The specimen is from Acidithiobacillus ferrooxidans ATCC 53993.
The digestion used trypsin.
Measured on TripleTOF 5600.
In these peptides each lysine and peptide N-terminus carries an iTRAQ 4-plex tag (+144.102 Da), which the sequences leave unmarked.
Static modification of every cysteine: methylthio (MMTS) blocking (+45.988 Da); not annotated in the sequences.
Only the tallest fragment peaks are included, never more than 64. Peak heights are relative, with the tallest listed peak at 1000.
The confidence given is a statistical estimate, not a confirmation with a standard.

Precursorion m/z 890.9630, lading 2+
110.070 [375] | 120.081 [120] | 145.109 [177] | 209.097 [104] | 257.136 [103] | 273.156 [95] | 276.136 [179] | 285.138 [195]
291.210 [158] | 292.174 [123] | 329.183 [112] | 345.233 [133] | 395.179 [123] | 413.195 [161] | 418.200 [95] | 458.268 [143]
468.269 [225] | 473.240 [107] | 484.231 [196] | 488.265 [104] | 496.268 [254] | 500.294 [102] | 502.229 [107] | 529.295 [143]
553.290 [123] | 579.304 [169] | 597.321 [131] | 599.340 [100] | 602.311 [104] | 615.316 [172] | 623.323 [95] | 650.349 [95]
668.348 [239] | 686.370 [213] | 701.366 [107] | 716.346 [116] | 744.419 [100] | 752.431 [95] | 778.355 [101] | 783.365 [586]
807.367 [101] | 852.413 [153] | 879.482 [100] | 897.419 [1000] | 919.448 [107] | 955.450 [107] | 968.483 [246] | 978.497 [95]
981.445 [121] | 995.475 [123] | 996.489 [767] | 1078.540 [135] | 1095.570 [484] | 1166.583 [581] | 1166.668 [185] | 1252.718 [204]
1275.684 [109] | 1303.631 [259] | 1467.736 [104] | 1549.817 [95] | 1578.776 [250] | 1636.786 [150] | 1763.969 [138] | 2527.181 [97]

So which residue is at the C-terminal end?
L/I, leucine or isoleucine.

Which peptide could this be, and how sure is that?
1. FGFTADNVVAHFQAL (99%)

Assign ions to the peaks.
110.070 Imm-H, 120.081 Imm-F, 145.109 tag ion, 292.174 b1, 468.269 a3, 484.231 int AHFQ, 496.268 b3, 579.304 b4-H2O, 597.321 b4, 615.316 y5, 650.349 b5-H2O, 668.348 b5, 686.370 y6, 783.365 b6, 897.419 b7, 978.497 b8-H2O, 996.489 b8, 1078.540 b9-NH3, 1095.570 b9, 1166.583 b10, 1303.631 b11, 1578.776 b13

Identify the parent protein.
Transketolase (tkt-2, B7JBD0), residues 649 to 663.

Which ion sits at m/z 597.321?
m/z 597.321: b4, the first 4 residues (FGFT), charge 1+.